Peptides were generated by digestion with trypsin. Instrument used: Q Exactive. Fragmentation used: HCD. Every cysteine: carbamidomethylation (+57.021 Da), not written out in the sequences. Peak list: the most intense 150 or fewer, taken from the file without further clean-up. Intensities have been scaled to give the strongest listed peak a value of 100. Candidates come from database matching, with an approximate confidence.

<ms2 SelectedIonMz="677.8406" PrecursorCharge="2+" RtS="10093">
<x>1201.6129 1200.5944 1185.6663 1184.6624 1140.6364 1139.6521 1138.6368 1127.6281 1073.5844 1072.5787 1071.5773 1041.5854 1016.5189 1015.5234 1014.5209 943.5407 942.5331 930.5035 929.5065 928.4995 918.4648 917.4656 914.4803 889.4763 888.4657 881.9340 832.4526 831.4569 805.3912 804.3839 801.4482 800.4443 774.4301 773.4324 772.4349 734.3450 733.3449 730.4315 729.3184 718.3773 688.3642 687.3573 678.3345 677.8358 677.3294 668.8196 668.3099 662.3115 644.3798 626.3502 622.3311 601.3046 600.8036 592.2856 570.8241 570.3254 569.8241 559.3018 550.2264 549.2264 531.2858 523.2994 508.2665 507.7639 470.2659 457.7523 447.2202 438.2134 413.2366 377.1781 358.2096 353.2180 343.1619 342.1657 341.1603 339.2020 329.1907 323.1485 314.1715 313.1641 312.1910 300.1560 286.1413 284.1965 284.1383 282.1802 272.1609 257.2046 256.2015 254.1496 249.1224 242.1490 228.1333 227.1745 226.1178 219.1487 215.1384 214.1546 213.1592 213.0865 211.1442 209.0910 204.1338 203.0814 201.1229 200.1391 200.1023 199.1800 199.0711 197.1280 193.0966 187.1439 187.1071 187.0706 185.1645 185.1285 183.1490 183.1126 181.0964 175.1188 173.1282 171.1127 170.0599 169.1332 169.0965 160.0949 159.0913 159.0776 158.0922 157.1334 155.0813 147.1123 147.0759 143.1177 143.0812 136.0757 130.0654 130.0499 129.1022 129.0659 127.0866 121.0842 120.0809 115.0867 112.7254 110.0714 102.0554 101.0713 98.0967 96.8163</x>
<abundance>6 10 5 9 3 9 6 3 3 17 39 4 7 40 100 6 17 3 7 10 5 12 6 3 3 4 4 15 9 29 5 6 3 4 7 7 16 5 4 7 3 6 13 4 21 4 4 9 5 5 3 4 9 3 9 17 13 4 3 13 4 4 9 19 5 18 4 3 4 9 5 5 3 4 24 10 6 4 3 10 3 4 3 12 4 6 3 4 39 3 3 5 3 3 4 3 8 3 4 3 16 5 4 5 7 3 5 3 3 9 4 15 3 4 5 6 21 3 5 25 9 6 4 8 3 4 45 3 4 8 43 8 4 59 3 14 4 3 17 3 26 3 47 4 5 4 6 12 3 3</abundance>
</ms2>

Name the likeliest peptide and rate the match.
GPWPIAALGDSDR
Estimated probability: 99%
Close rivals: none in contention

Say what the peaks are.
y1 175.1188
y3 377.1781
y5 549.2264
y6 662.3115
y7 733.3449
y8 804.3839
y9 917.4656
y10 1014.5209
y10++ 507.7639
y11 1200.5944
y11++ 600.8036
b2 155.0813
b3 341.1603
b4 438.2134
b6 622.3311
y1-NH3 158.0922
y11-NH3++ 592.2856
b3-H2O 323.1485
a2 127.0866
a3 313.1641
precursor++ 677.8358
int. ALG 242.1490
int. PIA 282.1802
int. LGD 286.1413
int. PIAA 353.2180
imm(W) 159.0913
imm(W) M+1 160.0949
b3 M+1 342.1657
y10++ M+1 508.2665
y5 M+1 550.2264
y11++ M+1 601.3046
y7 M+1 734.3450
y8 M+1 805.3912
y9 M+1 918.4648
y10 M+1 1015.5234
y10 M+2 1016.5189

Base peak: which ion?
The annotation at m/z 1014.5209 is y10, which stands for the last 10 residues (PIAALGDSDR), charge 1+.

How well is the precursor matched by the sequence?
We calculate m/z 677.8411, so the error is -0.8 ppm.

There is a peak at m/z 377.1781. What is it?
The peak at m/z 377.1781 comes from y3, that is, the last 3 residues (SDR), charge 1+.

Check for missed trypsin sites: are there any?
No.